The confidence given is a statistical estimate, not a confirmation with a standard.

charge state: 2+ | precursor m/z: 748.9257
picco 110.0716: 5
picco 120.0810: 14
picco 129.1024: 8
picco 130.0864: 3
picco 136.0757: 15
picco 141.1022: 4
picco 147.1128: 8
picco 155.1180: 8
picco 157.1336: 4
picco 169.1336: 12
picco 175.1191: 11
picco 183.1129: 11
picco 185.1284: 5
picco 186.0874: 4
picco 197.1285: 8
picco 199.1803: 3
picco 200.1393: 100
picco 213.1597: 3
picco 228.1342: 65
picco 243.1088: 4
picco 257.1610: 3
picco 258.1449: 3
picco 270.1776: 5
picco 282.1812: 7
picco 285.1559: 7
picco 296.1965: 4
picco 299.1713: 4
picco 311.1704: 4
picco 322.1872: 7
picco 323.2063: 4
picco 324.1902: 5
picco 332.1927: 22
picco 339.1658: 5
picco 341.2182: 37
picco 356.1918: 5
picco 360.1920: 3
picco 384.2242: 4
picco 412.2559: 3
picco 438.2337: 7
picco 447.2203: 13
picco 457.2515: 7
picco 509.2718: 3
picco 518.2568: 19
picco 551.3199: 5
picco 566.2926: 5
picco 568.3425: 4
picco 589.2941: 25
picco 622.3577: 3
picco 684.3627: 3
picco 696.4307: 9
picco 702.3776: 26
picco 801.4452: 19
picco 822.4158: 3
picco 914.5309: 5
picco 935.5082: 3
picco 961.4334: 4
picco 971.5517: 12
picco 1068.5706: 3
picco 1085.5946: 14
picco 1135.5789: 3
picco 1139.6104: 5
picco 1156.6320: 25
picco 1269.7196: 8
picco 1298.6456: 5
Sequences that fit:
#1 NLIANGLVLAADGQK [secure]
Mods: none; Formula: C65H113N19O21; Monoisotopic mass: 1495.8358 Da; Error: +0.7 ppm; Share of listed intensity explained: 73%; Cleavages seen: 12 of 14; Residues the ladder does not order: N1-L2, G13-Q14
Peak labels: {"129.10": "y1-H2O", "130.09": "y1-NH3", "147.11": "y1", "157.13": "int IA-CO", "185.13": "int IA", "186.09": "int AN", "200.14": "a2", "213.16": "int LV", "228.13": "b2", "243.11": "int ANG", "257.16": "y2-H2O", "258.14": "y2-NH3", "285.16": "int NGL", "299.17": "int IAN", "323.21": "b3-H2O", "324.19": "b3-NH3", "332.19": "y3", "341.22": "b3", "356.19": "int IANG", "384.22": "int NGLV", "412.26": "b4", "447.22": "y4", "509.27": "b5-NH3", "518.26": "y5", "566.29": "b6-NH3", "589.29": "y6", "684.36": "y7-H2O", "702.38": "y7", "801.45": "y8", "914.53": "y9", "971.55": "y10", "1068.57": "y11-NH3", "1085.59": "y11", "1139.61": "y12-NH3", "1156.63": "y12", "1269.72": "y13"}

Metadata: Species listed for the study: Spodoptera frugiperda and Trichoplusia ni. Experimental condition: strain: Sf21; material: cells; extract: tryptic peptides, high pH reversed-phase prefractionated; method: MaxQuant Andromeda peak list, HCD FTMS. Proteins were proteolysed with trypsin. Fragments with a clear isotope pattern were recalculated as singly charged ions.